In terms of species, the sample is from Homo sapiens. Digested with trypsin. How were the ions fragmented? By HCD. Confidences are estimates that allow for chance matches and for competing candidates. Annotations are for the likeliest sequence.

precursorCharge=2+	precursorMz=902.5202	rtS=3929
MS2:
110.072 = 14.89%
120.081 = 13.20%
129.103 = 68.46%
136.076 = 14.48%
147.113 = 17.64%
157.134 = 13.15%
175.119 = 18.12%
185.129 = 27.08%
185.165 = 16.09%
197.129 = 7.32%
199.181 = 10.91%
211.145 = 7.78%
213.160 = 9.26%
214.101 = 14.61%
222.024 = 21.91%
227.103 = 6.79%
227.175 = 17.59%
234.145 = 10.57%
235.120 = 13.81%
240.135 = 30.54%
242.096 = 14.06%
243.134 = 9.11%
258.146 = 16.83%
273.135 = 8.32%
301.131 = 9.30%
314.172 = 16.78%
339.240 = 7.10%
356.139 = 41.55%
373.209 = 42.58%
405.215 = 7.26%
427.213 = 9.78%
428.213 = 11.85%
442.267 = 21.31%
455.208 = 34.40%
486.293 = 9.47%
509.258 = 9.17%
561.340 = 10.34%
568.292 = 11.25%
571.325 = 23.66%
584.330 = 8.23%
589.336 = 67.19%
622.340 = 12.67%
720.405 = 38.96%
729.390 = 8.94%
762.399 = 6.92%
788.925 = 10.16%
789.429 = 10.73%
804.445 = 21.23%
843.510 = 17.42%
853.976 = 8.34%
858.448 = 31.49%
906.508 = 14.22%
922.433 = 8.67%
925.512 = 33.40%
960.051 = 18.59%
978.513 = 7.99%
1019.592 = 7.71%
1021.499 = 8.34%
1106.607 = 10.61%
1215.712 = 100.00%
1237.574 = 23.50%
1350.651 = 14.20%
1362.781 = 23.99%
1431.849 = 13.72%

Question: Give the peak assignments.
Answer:
- 110.072: Imm-H
- 120.081: Imm-F
- 129.103: y1-H2O
- 147.113: y1
- 157.134: a2
- 185.129: b2
- 185.165: internal VI-CO
- 197.129: internal PV
- 211.145: internal LP
- 213.160: internal VI
- 227.103: internal PE
- 235.120: internal PH
- 258.146: y2-H2O
- 314.172: b3
- 373.209: y3
- 405.215: internal EKF
- 442.267: b4
- 486.293: y4
- 561.340: a5
- 571.325: b5-H2O
- 589.336: b5
- 720.405: y6
- 906.508: y8
- 1019.592: y9
- 1215.712: y11
- 1362.781: y12
- 1431.849: b13

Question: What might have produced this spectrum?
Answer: LAEKFPVISVPHLPEK [99%]